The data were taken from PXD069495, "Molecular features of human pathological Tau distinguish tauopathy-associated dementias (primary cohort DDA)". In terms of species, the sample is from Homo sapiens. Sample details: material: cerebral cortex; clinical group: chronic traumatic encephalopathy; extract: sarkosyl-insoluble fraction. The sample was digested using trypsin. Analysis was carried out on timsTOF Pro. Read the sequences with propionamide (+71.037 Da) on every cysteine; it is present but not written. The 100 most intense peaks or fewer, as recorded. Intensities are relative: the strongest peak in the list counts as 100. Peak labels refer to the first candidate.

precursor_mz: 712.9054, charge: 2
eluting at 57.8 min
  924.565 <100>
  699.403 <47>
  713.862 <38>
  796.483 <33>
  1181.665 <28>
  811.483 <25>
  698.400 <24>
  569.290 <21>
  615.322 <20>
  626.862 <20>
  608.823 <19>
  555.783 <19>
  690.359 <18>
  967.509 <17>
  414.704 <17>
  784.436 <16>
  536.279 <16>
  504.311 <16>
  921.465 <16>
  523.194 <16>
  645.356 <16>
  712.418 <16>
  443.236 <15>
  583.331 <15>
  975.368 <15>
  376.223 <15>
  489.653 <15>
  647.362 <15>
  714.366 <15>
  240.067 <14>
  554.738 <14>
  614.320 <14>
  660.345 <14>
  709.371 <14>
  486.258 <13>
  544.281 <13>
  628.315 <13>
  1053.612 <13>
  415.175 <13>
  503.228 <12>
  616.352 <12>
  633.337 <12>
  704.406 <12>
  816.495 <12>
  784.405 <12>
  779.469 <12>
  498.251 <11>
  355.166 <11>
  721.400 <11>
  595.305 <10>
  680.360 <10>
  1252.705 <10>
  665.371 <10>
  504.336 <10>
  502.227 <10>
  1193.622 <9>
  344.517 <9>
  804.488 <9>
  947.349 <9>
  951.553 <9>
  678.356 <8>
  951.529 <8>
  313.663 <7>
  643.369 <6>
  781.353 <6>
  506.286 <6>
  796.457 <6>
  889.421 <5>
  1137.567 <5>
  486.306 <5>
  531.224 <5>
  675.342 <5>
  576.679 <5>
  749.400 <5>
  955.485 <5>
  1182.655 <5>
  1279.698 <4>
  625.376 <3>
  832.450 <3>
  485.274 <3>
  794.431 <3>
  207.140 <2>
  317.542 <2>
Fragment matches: b4-17 = 355.166; y4-18 = 486.306; y4 = 504.311; b6 = 614.320; y11^2 = 626.862; y6 = 698.400; b8 = 784.405; y7 = 811.483; b9 = 921.465; y8 = 924.565; y9 = 1053.612; y10 = 1181.665; y11 = 1252.705
Best match: ATAQELLGHPFLK
Match confidence: near certain
Formula: C66H105N17O18
Precursor error: +9.7 ppm
Cleavages seen: 8 of 12
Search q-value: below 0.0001
From protein: Serine/threonine-protein kinase PAK 5 (PAK5, Q9P286)
Protein positions: 689-701
Organism: Homo sapiens
Order not shown by the fragments: A1-T2, P10-K13